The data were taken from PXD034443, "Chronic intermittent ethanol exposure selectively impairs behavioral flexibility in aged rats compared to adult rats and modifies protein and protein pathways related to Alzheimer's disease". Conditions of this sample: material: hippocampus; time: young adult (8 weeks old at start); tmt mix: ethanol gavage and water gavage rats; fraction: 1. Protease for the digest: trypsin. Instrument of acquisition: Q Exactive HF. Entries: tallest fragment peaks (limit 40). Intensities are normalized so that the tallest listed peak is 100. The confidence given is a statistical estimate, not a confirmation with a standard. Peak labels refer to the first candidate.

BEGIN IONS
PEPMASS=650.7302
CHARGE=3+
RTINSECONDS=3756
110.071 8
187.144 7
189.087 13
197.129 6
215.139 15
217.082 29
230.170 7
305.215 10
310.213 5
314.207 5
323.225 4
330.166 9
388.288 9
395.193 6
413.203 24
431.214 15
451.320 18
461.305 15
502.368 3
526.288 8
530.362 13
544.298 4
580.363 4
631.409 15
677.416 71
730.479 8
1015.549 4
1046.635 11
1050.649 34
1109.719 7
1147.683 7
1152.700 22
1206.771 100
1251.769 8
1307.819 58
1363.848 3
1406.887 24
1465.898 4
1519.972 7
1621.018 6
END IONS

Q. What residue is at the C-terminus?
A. Lysine, i.e. K.

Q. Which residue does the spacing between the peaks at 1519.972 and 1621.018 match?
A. The residue mass of threonine (T) is 101.048, which matches the gap of 101.046.

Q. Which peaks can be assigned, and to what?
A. 187.144 (int. IT-28) | 189.087 (a2) | 197.129 (int. IT-18) | 215.139 (int. IT) | 217.082 (b2) | 305.215 (intact tag) | 314.207 (int. TLV) | 330.166 (b3) | 413.203 (b4-18) | 431.214 (b4) | 451.320 (y1) | 502.368 (int. PK(tmtpro)-28) | 526.288 (b5-18) | 530.362 (int. PK(tmtpro)) | 544.298 (b5) | 580.363 (y2) | 631.409 (int. TPK(tmtpro)) | 677.416 (y3) | 730.479 (int. VTPK(tmtpro)) | 1109.719 (y4) | 1206.771 (y5) | 1307.819 (y6) | 1406.887 (y7) | 1519.972 (y8) | 1621.018 (y9)

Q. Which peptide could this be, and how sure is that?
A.
- SEITLVTPK(tmtpro)PEK(tmtpro) [99%]